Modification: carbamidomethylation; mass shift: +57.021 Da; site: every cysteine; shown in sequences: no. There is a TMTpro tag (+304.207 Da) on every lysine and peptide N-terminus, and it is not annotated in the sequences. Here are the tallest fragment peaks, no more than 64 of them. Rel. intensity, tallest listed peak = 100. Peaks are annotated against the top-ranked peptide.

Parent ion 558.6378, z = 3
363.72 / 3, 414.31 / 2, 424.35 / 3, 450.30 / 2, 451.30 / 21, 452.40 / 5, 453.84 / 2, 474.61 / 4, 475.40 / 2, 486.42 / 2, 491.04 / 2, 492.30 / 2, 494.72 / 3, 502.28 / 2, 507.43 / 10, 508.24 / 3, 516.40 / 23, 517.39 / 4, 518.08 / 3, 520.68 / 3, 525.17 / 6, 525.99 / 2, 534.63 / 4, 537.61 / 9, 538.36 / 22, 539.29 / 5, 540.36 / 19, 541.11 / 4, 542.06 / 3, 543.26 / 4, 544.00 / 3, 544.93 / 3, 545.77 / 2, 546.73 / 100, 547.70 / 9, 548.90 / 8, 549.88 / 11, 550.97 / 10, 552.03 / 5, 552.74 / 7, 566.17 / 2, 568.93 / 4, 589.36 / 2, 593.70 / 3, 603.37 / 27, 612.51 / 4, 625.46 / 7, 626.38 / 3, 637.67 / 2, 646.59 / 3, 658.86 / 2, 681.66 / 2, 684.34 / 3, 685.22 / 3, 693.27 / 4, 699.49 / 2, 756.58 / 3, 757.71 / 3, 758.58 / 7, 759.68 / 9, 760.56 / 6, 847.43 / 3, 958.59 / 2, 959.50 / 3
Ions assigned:
* 451.30 = y1
* 538.36 = y2
* 625.46 = y3
* 684.34 = b3
* 847.43 = b4
* 516.40 = b6-H2O++
* 539.29 = y2 M+1
* 626.38 = y3 M+1
Candidate sequences:
1. FTMYTTSSK, high, 99%
PTMs: only the fixed ones | Error: -4.5 ppm | Bond coverage: 5 of 8 | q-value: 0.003 | Protein: C-myc promoter-binding protein (DENND4A, Q7Z401) | Protein positions: 1341-1349 | Organism: Homo sapiens | Order not shown by the fragments: F1-M3

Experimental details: The sample originates from Homo sapiens. The protein sample was treated with trypsin for digestion. Acquisition details: instrument Orbitrap Fusion, fragmentation CID. Fragment m/z values are accurate only to about 0.5.